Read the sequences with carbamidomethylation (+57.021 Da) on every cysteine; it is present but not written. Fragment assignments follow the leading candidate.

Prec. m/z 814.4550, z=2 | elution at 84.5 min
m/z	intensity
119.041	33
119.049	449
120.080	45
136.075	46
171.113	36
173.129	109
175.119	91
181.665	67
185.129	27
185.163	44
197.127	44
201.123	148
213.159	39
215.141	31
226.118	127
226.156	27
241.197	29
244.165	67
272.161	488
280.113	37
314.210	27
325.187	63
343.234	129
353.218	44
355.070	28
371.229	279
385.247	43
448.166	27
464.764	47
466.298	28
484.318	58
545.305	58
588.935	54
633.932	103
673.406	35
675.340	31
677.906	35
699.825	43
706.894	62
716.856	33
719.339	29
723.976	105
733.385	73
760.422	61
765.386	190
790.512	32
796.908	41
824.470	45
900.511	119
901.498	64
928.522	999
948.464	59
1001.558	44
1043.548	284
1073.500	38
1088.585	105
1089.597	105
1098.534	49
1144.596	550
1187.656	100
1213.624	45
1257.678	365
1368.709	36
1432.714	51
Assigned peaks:
  175.119 y1+ +R
  673.406 y6+
  928.522 y9+ +PAS
  464.764 y9++
  1043.548 y10+ +D
  1144.596 y11+ +T
  1257.678 y12+ +I
  201.123 b2+ +SL
  272.161 b3+ +A
  371.229 b4+ +V
  353.218 b4-H2O+
  466.298 b5-H2O+
  173.129 a2+
  244.165 a3+
  343.234 a4+
  171.113 int AV
  185.129 int LA
  185.163 int VI-CO
  197.127 int IT-H2O
  213.159 int VI
  215.141 int IT
  314.210 int VIT
  385.247 int AVIT
Suggested sequence: SLAVITDPASVQATVR
Confidence: 0.99
Modified residues: none
Precursor mass error: +0.8 ppm
Bonds covered: 8 of 15
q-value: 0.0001
Source protein: Conserved protein (Rv1867, P95148)
Position in protein: 460-475
Order not shown by the fragments: S1-L2, P8-S10, V11-V15

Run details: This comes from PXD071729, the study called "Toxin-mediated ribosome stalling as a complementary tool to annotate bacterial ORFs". Source organism: Mycobacterium tuberculosis H37Rv. Protease used: trypsin. Measurements were performed with Orbitrap Eclipse as the instrument.